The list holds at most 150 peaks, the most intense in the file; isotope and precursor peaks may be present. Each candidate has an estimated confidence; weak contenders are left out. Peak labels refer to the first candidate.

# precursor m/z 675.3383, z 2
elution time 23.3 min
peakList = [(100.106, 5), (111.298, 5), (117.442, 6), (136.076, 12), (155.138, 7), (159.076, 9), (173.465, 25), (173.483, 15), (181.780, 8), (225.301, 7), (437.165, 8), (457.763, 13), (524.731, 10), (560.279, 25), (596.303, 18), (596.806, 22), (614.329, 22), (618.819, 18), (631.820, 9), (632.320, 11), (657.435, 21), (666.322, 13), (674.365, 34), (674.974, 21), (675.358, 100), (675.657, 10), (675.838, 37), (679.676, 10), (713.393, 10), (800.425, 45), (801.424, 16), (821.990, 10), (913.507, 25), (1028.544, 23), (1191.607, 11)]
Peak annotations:
136.08  immonium Y
159.08  b2+
437.17  b4+
596.30  y11++
596.81  y11++ M+1
614.33  y6+
631.82  y12++
632.32  y12++ M+1
666.32  parent-H2O++
713.39  y7+
800.43  y8+
801.42  y8+ M+1
913.51  y9+
1028.54  y10+
1191.61  y11+
Hits:
- SAYDLSVHSAATK - 0.99
Mods: none
Molecular formula: C58H92N16O21
Share of listed intensity explained: 39%
Protein: glycine--tRNA ligase (grs1, B6K0F9)
Location: 387-399
Species: Schizosaccharomyces japonicus
Precursor neutral mass: 1348.662 Da
Order not shown by the fragments: H8-K13

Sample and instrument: Taxon: Schizosaccharomyces japonicus. Sample details: material: vegetative cells; genotype: Pab2-TurboID fusion; treatment: bait: Pab2-TurboID proximity labeling; extract: streptavidin enrichment of biotinylated proteins. enzyme=trypsin. Fragmentation was carried out by HCD, with Orbitrap Fusion as the instrument.